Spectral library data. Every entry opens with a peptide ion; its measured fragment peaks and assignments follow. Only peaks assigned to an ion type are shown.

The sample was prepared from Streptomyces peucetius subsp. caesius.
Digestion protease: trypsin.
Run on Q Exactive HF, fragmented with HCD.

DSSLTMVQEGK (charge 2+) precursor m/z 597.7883
84.045,"22" imm E-H2O
84.082,"42" imm K-NH3
86.097,"90" imm L/I
88.040,"14" a1
101.071,"21" imm Q
102.056,"18" imm E
129.103,"62" y1-H2O
130.087,"14" y1-NH3
147.113,"14" y1
159.077,"24" internal EG-CO
173.128,"36" internal SL-CO
175.072,"46" a2
185.056,"32" b2-H2O
187.072,"44" internal EG
201.123,"13" internal SL
203.067,"23" b2
204.135,"30" y2
205.100,"14" internal TM-CO
215.140,"18" internal LT
228.135,"11" internal VQ
233.095,"20" internal TM
240.097,"13" internal QE-H2O
258.109,"28" internal QE
272.088,"81" b3-H2O
290.099,"15" b3
315.165,"29" y3-H2O
357.179,"12" internal VQE
385.173,"12" b4-H2O
443.227,"16" y4-H2O
444.208,"32" y4-NH3
461.236,"31" y4
487.751,"13" y9-H2O 2+
560.304,"50" y5
691.346,"36" y6
792.393,"100" y7
905.478,"15" y8
992.515,"13" y9
Probability: 99%